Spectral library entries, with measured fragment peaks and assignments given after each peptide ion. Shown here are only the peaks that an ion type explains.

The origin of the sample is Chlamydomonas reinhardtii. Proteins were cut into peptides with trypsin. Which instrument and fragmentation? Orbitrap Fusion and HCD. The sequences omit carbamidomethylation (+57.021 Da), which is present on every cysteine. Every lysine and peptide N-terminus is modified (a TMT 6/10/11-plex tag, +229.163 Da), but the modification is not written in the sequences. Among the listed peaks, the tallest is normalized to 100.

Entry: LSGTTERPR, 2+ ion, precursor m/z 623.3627
157.108	3 = y1-H2O
175.119	6 = y1
230.171	19 = whole tag
255.148	3 = y2-NH3
272.172	13 = y2
315.262	7 = a1
343.254	9 = b1
428.273	7 = y3
430.288	6 = b2
487.780	5 = b7²⁺
536.304	4 = b8²⁺
614.353	40 = prec-H2O²⁺
614.849	100 = prec-NH3²⁺
689.414	4 = b5
816.444	3 = y7
818.454	13 = b6
886.450	4 = y8-NH3
903.461	10 = y8
957.528	4 = b7-NH3
974.548	8 = b7
Assignment confidence: 0.95

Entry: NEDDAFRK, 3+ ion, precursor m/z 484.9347
120.081	17 = Imm-F
230.171	47 = whole tag
258.181	3 = y2-NH3²⁺
266.693	2 = y2²⁺
331.713	6 = y3-NH3²⁺
340.228	2 = y3²⁺
344.213	6 = b1
367.232	3 = y4-NH3²⁺
375.745	100 = y4²⁺
424.750	2 = y5-NH3²⁺
433.259	49 = y5²⁺
445.262	3 = a2
473.258	13 = b2
478.929	2 = prec-H2O³⁺
479.260	6 = prec-NH3³⁺
490.773	8 = y6²⁺
515.351	21 = y2-NH3
539.263	6 = b7²⁺
555.292	4 = y7²⁺
588.284	44 = b3
662.426	16 = y3-NH3
686.282	2 = b4-NH3
703.311	93 = b4
733.458	3 = y4-NH3
774.349	24 = b5
893.421	2 = a6
921.411	4 = b6
Assignment confidence: 0.99

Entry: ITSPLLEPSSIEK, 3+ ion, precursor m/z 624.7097
102.054	5 = Imm-E
157.097	7 = int. SP-CO
167.081	4 = int. SP-H2O
185.092	10 = int. SP
230.171	11 = whole tag
243.134	5 = int. LE
254.113	10 = int. PSS-H2O
272.123	5 = int. PSS
300.699	4 = y3-H2O²⁺
343.255	9 = b1
376.276	30 = y1
436.261	4 = y6-H2O²⁺
444.305	4 = b2
445.263	35 = y6²⁺
487.309	5 = y2-H2O
505.320	70 = y2
513.325	9 = b3-H2O
531.335	31 = b3
618.402	23 = y3
705.436	33 = y4
713.477	12 = a5
741.473	100 = b5
792.469	34 = y5
826.564	7 = a6
854.564	42 = b6
871.513	7 = y6-H2O
889.521	73 = y6
955.601	10 = a7
983.599	77 = b7
1000.557	5 = y7-H2O
Assignment confidence: 0.99